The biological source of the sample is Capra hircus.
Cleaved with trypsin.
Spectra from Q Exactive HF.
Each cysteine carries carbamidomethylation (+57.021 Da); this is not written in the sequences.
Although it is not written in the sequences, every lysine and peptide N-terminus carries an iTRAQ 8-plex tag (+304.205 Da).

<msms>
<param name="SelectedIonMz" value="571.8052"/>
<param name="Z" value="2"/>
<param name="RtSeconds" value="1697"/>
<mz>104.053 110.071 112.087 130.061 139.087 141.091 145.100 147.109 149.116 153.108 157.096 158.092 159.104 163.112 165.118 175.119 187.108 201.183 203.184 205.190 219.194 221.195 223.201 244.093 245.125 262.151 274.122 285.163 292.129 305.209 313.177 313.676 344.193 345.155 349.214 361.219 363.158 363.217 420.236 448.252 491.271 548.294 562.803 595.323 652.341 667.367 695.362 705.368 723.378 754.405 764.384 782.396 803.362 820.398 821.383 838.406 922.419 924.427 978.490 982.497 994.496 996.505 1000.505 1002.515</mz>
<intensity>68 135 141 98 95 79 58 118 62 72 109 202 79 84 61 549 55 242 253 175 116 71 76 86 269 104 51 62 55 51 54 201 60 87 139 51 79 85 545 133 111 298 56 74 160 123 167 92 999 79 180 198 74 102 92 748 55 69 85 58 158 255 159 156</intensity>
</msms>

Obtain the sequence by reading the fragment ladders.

Precursor neutral mass is 1141.596 Da (m/z 571.8052, charge state 2+).

y ladder, read from the C-terminal end, beginning with water plus a proton (19.018):
y1 175.119: +156.101 = R
y2 262.151: +87.032 = S
y3 361.219: +99.068 = V
y4 448.252: +87.033 = S
y5 595.323: +147.071 = F
y6 652.341: +57.018 = G
y7 723.378: +71.037 = A
What is left from the last y ion to MH+: 419.23 = D with the terminal +304.21

The b-ion series, read from the N-terminus, with a start of 1.007 (one proton):
b1 420.236: +419.229 = D with the terminal +304.21
b2 491.271: +71.035 = A
b3 548.294: +57.023 = G
b4 695.362: +147.068 = F
b5 782.396: +87.034 = S
Last b ion to whole peptide (MH+, less water): 342.20 = a gap, perhaps R + W

The spectrum is assigned to DAGFSVSR, calculated mass 1141.603 Da.

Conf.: confident, 99%
Fragment annotation: {"723.378": "y7", "175.119": "y1", "420.236": "b1", "548.294": "b3", "245.125": "y2-NH3", "158.092": "y1-NH3", "782.396": "b5", "764.384": "b5-H2O", "695.362": "b4", "652.341": "y6", "112.087": "R-NH3 immonium", "448.252": "y4", "667.367": "a4", "491.271": "b2", "262.151": "y2", "705.368": "y7-H2O", "754.405": "a5", "595.323": "y5", "344.193": "y3-NH3", "562.803": "precursor-H2O 2+", "187.108": "SV internal", "292.129": "GFS internal", "361.219": "y3"}